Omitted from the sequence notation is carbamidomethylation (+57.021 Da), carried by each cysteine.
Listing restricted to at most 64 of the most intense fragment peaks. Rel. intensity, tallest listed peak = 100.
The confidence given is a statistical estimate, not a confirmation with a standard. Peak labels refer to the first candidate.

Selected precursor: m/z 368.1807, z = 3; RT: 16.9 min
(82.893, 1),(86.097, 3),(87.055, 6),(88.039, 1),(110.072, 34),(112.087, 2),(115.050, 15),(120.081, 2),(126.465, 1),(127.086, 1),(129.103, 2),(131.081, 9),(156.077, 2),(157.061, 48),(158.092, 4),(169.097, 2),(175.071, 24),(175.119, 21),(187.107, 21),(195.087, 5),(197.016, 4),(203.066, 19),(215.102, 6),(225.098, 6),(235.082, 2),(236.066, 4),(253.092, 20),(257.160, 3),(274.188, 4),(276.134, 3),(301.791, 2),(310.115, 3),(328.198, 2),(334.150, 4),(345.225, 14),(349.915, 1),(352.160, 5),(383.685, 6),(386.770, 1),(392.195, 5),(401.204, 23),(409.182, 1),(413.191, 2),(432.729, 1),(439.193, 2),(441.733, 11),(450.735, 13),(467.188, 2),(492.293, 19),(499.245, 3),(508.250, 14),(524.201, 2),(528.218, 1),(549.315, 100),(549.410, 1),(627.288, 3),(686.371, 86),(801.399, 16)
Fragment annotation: 175.119 -> y1, 274.188 -> y2, 345.225 -> y3, 492.293 -> y4, 549.315 -> y5, 686.371 -> y6, 801.399 -> y7, 401.204 -> y7++, 450.735 -> y8++, 508.250 -> y9++, 203.066 -> b2, 158.092 -> y1-NH3, 257.160 -> y2-NH3, 328.198 -> y3-NH3, 392.195 -> y7-H2O++, 441.733 -> y8-H2O++, 499.245 -> y9-H2O++, 175.071 -> a2, 187.107 -> internal-DV-CO, 195.087 -> internal-HG, 215.102 -> internal-DV, 225.098 -> internal-DH-CO, 253.092 -> internal-DH, 276.134 -> internal-GFA, 310.115 -> internal-DHG, 352.160 -> internal-VDH, 409.182 -> internal-VDHG, 413.191 -> internal-HGFA, 467.188 -> internal-DVDH, 88.039 -> D immonium, 110.072 -> H immonium, 112.087 -> R-NH3 immonium, 120.081 -> F immonium
Plausible peptides:
#1 SDVDHGFAVR [0.99]
Modified residues: none; Elemental formula: C47H71N15O16; Bonds covered: 9 of 9; Source protein: Dienelactone hydrolase domain-containing protein (SMACR_09573, A0A8S8Z9P7); Organism: Sordaria macrospora

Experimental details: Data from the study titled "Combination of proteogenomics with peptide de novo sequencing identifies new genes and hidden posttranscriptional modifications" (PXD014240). This one is from Sordaria macrospora. Conditions of this sample: strain: R19027 (wild type); genotype: wild type; genome: PRJNA391581; material: mycelium; time: 7 days; medium: BMM liquid medium; method: trypsin digestion, pH 8. For digestion, trypsin was used.